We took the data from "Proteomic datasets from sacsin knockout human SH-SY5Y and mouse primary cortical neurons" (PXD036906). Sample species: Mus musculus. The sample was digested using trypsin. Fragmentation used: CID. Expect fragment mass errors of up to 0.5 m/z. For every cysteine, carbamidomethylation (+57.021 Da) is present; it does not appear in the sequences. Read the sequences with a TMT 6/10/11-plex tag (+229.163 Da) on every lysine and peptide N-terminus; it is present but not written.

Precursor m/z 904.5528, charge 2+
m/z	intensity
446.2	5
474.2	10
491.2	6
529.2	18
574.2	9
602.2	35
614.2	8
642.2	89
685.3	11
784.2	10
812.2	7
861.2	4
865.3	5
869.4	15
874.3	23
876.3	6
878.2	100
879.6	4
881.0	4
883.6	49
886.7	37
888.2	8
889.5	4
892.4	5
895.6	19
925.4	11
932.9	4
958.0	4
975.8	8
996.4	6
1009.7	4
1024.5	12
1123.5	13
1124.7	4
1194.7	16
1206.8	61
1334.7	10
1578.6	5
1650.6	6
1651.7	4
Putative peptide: PFQPLLVVAPTQLR
Match confidence: secure
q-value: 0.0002
Source protein: Zinc phosphodiesterase ELAC protein 2 (Elac2, Q80Y81)
Location: 568-581
Order not shown by the fragments: P1-F2, P4-L5, P10-R14
Annotated peaks:
  446.2 a2
  474.2 b2
  574.2 a3
  602.2 b3
  614.2 y5
  685.3 y6
  784.2 y7
  812.2 b5
  865.3 y8-18
  883.6 y8
  895.6 prec-18^2
  925.4 b6
  1024.5 b7
  1123.5 b8
  1194.7 b9
  1206.8 y11
  1334.7 y12